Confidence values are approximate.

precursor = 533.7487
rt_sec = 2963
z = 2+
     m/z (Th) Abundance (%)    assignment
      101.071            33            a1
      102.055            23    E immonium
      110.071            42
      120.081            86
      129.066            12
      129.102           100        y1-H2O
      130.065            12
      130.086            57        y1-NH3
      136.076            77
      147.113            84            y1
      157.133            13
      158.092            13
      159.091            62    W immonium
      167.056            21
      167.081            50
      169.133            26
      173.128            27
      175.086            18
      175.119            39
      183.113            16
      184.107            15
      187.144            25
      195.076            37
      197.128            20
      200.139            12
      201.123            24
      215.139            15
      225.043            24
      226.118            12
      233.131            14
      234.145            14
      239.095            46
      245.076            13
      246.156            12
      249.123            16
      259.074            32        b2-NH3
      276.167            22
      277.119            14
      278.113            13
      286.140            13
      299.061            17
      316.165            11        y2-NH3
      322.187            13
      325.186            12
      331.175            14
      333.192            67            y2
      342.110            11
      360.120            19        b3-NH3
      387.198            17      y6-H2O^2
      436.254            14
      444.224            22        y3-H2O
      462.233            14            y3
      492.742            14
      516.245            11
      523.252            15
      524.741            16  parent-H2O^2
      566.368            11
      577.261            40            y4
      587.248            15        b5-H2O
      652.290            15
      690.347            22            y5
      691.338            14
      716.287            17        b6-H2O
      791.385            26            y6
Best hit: QM[Oxidation]TLDEWK
P(correct): 0.99
PTMs: oxidation on M2
Precursor error: +2.6 ppm
Cleavages seen: 6 of 7
Precursor neutral mass: 1065.483 Da
Residues the ladder does not order: Q1-M2

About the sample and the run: The origin of the sample is Drosophila melanogaster. Cleaved with trypsin. Mass spectrometer: Q Exactive. Fragmentation method: HCD.